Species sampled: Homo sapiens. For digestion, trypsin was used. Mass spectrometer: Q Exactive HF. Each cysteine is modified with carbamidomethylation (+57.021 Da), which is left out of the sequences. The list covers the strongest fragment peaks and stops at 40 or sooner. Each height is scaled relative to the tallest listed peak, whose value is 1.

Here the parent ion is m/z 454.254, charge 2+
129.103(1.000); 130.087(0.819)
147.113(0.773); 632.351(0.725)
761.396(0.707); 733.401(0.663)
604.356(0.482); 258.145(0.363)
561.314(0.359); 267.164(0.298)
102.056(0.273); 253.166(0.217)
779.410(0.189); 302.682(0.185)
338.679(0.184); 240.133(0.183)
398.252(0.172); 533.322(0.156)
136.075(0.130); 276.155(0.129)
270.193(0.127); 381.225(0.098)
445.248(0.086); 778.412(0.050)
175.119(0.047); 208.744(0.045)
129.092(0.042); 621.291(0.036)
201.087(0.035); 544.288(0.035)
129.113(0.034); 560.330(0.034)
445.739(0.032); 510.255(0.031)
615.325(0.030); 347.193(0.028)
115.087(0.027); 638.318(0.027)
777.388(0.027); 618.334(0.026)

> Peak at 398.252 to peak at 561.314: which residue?
It works out to 163.062, which fits tyrosine (Y) (residue mass 163.063).

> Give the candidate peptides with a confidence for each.
LRQYAEK
Conf.: 0.99
Other possibilities: -

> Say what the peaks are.
y1: 147.113
y2: 276.155
y3: 347.193
y4: 510.255
y5: 638.318
b2: 270.193
b3: 398.252
b4: 561.314
b5: 632.351
b6: 761.396
y1-H2O: 129.103
y1-NH3: 130.087
y2-H2O: 258.145
y5-NH3: 621.291
y6-NH3: 777.388
b2-NH3: 253.166
b3-NH3: 381.225
b4-NH3: 544.288
b5-NH3: 615.325
a4: 533.322
a5: 604.356
a6: 733.401
precursor-H2O++: 445.248
precursor-NH3++: 445.739
internal-AE: 201.087
immonium E: 102.056
immonium R: 129.113
immonium Y: 136.075